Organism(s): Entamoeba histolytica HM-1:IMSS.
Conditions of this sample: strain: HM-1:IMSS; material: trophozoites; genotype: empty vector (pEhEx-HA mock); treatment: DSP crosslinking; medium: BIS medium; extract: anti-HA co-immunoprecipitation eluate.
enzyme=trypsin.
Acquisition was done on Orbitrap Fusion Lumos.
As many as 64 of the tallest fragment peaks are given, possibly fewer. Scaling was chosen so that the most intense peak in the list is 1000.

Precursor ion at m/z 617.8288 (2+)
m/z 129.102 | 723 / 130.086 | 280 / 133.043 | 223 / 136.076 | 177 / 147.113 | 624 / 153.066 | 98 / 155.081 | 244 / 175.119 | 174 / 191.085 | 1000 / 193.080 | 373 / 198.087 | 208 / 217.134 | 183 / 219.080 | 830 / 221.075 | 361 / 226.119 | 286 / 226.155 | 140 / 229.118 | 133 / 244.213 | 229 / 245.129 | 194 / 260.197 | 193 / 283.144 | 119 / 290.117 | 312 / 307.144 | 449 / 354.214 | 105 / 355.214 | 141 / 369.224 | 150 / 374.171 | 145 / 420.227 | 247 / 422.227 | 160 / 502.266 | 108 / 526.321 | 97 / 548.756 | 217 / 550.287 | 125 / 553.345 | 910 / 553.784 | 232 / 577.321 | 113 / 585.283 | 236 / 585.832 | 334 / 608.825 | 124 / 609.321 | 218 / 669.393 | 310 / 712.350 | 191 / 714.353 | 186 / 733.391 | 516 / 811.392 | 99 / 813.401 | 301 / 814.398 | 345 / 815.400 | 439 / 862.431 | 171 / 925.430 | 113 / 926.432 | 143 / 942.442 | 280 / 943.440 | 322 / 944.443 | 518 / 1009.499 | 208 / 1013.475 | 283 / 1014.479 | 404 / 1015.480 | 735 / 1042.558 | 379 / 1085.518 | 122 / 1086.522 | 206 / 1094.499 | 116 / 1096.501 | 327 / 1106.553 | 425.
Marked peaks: y_1 (147.11), y_2 (260.20), y_6 (733.39), y_7 (862.43), y_8 (1009.50), y_9 (1106.55), y_9²⁺ (553.78), b_2 (226.16), b_4 (502.27), y_1-H2O (129.10), y_1-NH3 (130.09), y_6-CH4SO (669.39), y_9-CH4SO (1042.56), b_3-H2O (355.21), parent-CH4SO²⁺ (585.83), parent-H2O²⁺ (608.83), parent-NH3²⁺ (609.32)
Candidates, best first:
  KPFEPM(+15.99)TQLK | 99%
Molecular formula: C56H91N13O16S
Precursor error: +0.2 ppm
Share of listed intensity explained: 28%
Bond coverage: 6 of 9
Residues the ladder does not order: P5-Q8